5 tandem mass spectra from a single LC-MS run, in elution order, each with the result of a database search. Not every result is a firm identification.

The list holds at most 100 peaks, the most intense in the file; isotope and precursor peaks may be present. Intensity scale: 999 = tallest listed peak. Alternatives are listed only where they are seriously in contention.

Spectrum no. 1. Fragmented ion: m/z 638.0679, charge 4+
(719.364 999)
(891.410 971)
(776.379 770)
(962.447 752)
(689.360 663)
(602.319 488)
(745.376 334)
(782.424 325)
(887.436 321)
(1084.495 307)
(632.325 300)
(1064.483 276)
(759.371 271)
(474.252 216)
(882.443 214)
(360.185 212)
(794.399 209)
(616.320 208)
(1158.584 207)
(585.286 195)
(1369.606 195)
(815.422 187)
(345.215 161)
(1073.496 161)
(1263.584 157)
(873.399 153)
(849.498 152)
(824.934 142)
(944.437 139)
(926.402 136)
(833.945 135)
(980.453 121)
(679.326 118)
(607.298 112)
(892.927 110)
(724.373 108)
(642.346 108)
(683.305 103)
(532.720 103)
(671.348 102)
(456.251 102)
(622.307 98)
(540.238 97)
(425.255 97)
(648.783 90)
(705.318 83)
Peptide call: LYKPANQEDVKDSVADSSQETPK
Confidence: very likely
Close rivals: -
Modified residues: none | Residues the ladder does not order: L1-P4, A5-V10, D12-V14, T21-K23
Ion assignments: 891.410 [y8], 776.379 [y7], 962.447 [y9], 689.360 [y6], 602.319 [y5], 887.436 [b16^2], 1064.483 [y20-NH3^2], 474.252 [y4], 794.399 [b14^2], 1158.584 [b10], 585.286 [y5-NH3], 345.215 [y3], 1263.584 [y12], 873.399 [y8-H2O], 944.437 [y9-H2O], 980.453 [y18-NH3^2], 683.305 [y19^3], 671.348 [y6-H2O], 456.251 [y4-H2O]

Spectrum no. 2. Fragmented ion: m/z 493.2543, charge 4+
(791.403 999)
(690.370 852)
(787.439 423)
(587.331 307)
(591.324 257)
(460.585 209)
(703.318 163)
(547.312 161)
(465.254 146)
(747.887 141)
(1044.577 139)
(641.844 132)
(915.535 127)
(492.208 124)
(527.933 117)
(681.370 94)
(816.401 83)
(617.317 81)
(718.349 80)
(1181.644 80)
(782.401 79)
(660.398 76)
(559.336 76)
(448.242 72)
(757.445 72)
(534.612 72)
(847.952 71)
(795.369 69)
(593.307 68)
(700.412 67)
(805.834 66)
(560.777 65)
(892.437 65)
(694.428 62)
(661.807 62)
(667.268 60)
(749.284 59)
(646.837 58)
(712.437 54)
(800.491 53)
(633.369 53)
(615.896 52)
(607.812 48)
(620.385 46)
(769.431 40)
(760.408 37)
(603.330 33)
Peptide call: VEPITNMPLSSIPDSVDR
Confidence: toss-up
Close rivals: -
Ion assignments: 593.307 [y11^2]

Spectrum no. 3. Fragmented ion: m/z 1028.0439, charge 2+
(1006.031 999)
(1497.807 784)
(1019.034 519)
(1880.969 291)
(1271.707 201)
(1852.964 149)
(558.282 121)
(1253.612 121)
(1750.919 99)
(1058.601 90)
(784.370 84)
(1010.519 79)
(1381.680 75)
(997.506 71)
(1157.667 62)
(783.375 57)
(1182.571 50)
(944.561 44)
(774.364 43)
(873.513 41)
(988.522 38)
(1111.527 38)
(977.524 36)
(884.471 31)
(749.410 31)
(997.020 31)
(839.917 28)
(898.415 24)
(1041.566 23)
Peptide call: TWGGRPENVNAAQTTLLAR
Confidence: near certain
Close rivals: -
Modified residues: none | Species: Arabidopsis thaliana | Residues the ladder does not order: G3-R5, P6-E7, T14-A18
Ion assignments: 1497.807 [y14], 1019.034 [parent-H2O^2], 1880.969 [b18], 1271.707 [y12], 1852.964 [a18], 558.282 [b5], 1253.612 [b12], 1750.919 [y17-NH3], 1058.601 [y10], 784.370 [b7], 1381.680 [b13], 997.506 [b9], 1157.667 [y11], 783.375 [b15-H2O^2], 1182.571 [b11], 944.561 [y9], 873.513 [y8], 1111.527 [b10], 977.524 [y18^2], 884.471 [y17^2], 749.410 [y14^2], 839.917 [b16-H2O^2], 898.415 [b8], 1041.566 [y10-NH3]

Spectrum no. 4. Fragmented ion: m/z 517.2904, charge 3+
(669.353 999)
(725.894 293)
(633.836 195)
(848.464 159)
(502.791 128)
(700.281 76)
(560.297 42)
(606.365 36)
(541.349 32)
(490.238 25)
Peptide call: VLAFDRPAFGLTSR
Confidence: very likely
Close rivals: -
Modified residues: none | Residues the ladder does not order: P7-R14
Ion assignments: 669.353 [y12^2], 725.894 [y13^2], 633.836 [y11^2], 848.464 [y8], 502.791 [y9^2], 560.297 [y10^2], 490.238 [int AFDR]

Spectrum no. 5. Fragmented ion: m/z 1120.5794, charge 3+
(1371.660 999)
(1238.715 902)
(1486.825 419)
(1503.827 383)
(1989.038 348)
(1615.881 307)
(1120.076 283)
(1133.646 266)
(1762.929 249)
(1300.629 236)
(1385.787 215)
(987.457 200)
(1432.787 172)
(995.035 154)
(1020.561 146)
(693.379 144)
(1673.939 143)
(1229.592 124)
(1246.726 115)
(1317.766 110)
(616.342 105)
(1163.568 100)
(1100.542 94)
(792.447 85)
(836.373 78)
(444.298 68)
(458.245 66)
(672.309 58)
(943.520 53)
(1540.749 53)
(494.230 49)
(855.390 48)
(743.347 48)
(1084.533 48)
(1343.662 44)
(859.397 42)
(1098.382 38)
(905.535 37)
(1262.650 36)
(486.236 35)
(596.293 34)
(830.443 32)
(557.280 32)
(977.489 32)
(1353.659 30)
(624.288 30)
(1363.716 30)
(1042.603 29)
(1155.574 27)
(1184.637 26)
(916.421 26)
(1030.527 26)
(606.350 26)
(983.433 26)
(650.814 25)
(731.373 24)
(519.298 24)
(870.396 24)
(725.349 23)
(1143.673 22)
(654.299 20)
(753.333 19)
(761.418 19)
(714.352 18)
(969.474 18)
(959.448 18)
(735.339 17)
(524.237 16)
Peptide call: HVTFSTADGALEAAPAM(ox)GIADAILDLVSSGTTLK
Confidence: near certain
Close rivals: -
Modified residues: oxidation on M17 | Residues the ladder does not order: H1-D8, P15-M17, G18-I19, S29-K34
Ion assignments: 1371.660 [b14], 1503.827 [y15], 1133.646 [y11], 1300.629 [b13], 987.457 [b10], 1432.787 [y14], 995.035 [y20^2], 1020.561 [y10], 693.379 [y7], 1673.939 [y17], 1229.592 [b12], 1246.726 [y12], 1317.766 [y13], 1100.542 [b11], 792.447 [y8], 494.230 [b10^2], 1343.662 [a14], 859.397 [b8], 905.535 [y9], 557.280 [int PAM(ox)GIA], 1353.659 [b14-H2O], 916.421 [b9], 606.350 [y6], 650.814 [b13^2]
Another precursor seems to contribute: MPTFFETFPVVLVDGDGIVR (2+), giving 444.298 [y4], 616.342 [y6], 624.288 [b5], 731.373 [y7], 753.333 [b6], 830.443 [y8], 943.520 [y9], 1238.715 [y12], 1385.787 [y13], 1486.825 [y14], 1615.881 [y15]

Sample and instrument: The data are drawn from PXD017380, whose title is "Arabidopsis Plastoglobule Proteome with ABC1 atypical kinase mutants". The analysed material came from Arabidopsis thaliana. Conditions of this sample: strain: Col-0; time: 2.5 weeks growth; medium: soil, 16 hour photoperiod. Enzyme used for proteolysis: trypsin. These spectra were measured on Q Exactive.